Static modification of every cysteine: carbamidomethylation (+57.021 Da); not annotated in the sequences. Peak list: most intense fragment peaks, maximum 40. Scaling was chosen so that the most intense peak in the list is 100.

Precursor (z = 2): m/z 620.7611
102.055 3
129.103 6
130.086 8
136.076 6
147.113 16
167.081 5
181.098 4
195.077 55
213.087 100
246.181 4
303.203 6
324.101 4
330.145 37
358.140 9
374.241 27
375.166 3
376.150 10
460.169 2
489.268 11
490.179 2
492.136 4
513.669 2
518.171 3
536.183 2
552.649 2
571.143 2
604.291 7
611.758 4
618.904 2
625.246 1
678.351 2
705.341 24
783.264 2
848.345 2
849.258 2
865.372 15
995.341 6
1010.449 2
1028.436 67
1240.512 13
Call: none found
Measured neutral mass: 1239.508 Da

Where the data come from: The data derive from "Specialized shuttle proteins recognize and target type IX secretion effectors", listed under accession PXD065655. The sample analysed here came from Flavobacterium johnsoniae. Proteolytic enzyme: trypsin. The spectra were recorded on Q Exactive Plus. Multiply charged fragments may be listed at their singly charged m/z, since the data were charge-deconvoluted.